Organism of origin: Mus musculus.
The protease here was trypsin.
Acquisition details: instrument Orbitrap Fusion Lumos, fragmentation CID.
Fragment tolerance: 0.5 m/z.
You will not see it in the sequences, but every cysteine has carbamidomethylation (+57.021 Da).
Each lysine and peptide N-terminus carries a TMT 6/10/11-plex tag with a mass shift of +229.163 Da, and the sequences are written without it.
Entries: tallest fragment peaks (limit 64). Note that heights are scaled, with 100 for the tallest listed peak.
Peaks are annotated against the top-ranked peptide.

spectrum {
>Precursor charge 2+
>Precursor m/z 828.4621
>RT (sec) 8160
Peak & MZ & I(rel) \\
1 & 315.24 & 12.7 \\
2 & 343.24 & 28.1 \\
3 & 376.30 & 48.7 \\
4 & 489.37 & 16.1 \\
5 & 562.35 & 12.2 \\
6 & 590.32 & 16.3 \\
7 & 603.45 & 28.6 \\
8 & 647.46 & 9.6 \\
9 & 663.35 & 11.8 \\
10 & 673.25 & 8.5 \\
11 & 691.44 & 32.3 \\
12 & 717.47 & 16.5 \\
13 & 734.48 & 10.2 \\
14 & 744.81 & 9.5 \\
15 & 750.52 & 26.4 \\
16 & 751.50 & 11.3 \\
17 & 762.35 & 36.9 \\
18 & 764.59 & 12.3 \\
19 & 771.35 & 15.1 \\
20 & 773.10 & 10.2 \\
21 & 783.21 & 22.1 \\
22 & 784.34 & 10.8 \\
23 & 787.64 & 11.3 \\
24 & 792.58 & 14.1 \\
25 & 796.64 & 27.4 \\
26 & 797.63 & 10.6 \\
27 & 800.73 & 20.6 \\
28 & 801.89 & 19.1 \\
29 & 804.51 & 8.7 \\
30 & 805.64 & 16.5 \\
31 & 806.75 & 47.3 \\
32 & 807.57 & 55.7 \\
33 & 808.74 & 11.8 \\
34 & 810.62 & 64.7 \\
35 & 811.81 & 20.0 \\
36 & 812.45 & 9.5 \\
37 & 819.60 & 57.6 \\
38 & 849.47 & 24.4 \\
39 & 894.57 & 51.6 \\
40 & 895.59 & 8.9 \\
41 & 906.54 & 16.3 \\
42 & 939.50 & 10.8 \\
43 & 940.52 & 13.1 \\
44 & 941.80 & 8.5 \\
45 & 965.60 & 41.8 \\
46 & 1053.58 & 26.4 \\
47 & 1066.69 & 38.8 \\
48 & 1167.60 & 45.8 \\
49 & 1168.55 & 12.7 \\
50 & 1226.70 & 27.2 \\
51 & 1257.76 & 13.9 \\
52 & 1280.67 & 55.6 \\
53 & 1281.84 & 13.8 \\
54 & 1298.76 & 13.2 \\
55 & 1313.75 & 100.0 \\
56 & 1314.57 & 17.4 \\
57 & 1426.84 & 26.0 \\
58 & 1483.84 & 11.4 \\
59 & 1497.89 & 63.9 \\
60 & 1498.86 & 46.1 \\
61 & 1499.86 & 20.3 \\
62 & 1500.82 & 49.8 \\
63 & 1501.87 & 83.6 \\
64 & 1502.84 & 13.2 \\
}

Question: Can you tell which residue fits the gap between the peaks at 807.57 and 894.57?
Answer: They sit 87.00 apart, and that matches serine (S) (residue mass 87.03).

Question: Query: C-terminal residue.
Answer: Lysine (K)

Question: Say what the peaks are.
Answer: 376.30: y1 +K; 489.37: y2 +I; 603.45: y3 +N; 750.52: y4 +F; 807.57: y5 +G; 894.57: y6 +S; 965.60: y7 +A; 1066.69: y8 +T; 1226.70: y9 +C; 1313.75: y10 +S; 343.24: b1 +L; 590.32: b3 +SC; 691.44: b4 +T; 762.35: b5 +A; 849.47: b6 +S; 906.54: b7 +G; 1053.58: b8 +F; 1167.60: b9 +N; 1280.67: b10 +I; 315.24: a1; 562.35: a3; 663.35: a4; 734.48: a5; 819.60: precursor-H2O 2+; 751.50: y4 13C; 808.74: y5 13C; 895.59: y6 13C; 1168.55: b9 13C; 1281.84: b10 13C; 1314.57: y10 13C

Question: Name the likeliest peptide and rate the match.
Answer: LSCTASGFNIK
Confidence in the match: very strong

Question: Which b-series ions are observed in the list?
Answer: b1, b3, b4, b5, b6, b7, b8, b9 and b10.

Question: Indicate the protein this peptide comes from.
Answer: VDJ complex (A0NA69), residues 39 to 49 (other genes whose proteins hold it: 55).

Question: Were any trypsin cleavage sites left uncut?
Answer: No, none.